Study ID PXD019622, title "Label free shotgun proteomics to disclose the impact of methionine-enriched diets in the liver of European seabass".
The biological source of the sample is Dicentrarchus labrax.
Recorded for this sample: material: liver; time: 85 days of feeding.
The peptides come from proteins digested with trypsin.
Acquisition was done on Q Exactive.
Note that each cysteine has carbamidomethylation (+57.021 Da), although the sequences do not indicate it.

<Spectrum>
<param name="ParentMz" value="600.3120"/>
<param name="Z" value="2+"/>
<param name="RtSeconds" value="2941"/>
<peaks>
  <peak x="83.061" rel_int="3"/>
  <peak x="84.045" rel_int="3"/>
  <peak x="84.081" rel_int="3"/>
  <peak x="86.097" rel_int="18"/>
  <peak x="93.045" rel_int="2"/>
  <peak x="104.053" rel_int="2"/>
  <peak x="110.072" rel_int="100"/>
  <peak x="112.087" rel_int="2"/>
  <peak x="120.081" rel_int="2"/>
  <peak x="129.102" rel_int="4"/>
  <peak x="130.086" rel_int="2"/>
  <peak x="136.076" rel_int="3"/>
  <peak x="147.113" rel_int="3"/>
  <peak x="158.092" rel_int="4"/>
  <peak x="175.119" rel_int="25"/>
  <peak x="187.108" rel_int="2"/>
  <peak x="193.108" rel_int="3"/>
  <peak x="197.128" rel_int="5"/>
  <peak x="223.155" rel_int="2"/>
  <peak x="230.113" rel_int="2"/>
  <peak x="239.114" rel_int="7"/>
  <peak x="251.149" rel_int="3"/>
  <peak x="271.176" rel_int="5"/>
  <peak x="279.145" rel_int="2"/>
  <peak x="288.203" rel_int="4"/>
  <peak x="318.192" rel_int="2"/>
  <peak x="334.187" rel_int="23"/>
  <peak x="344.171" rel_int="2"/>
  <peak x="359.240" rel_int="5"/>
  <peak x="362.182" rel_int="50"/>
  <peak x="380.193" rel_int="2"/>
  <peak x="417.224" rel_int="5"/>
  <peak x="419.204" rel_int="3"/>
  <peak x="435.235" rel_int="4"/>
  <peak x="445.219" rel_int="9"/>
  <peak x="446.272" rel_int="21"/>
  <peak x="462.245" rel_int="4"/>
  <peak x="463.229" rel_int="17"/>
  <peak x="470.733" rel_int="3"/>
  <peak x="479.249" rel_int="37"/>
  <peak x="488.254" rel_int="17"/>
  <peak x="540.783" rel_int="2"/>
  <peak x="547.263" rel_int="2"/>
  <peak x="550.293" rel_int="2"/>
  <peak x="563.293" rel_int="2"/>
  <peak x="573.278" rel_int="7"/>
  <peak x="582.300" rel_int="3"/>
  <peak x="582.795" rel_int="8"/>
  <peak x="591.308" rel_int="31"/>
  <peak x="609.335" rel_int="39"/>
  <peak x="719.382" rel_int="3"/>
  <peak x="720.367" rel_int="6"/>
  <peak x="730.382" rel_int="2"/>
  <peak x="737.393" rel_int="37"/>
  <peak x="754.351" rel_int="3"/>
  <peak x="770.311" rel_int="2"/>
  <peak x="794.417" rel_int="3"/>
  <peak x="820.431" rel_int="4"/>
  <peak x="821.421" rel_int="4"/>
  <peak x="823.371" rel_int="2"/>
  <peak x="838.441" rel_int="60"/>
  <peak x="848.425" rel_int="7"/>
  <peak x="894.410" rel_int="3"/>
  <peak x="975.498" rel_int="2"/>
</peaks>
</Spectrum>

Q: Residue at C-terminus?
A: Arginine, written R.

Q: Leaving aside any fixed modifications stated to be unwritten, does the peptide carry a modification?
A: Yes - cyclisation to pyroglutamate on the N-terminus.

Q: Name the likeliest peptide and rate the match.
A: (-17.03)-QIHTQYSALR, confident, 99%

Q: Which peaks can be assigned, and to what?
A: y_1 175.12, y_2 288.20, y_3 359.24, y_4 446.27, y_5 609.34, y_6 737.39, y_7 838.44, y_8 975.50, y_8++ 488.25, b_3 362.18, b_4 463.23, b_6 754.35, y_1-NH3 158.09, y_2-NH3 271.18, y_6-H2O 719.38, y_6-NH3 720.37, y_7-H2O 820.43, y_7-NH3 821.42, y_8-H2O++ 479.25, b_3-H2O 344.17, b_4-H2O 445.22, b_5-H2O 573.28, b_7-H2O 823.37, b_8-H2O 894.41, a_1 84.05, a_2 197.13, a_3 334.19, a_4 435.24, prec-H2O++ 591.31, int. IH-CO 223.16, int. TQ 230.11, int. HT 239.11, int. IH 251.15, immonium L/I 86.10, immonium H 110.07, immonium R-NH3 112.09, immonium Y 136.08

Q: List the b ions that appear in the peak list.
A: b3, b4 and b6.

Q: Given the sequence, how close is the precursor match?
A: The m/z calculates to 600.3120, so the error is 0.0 ppm.

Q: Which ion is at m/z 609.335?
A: m/z 609.335 = y_5; the last 5 residues (YSALR), charge 1+.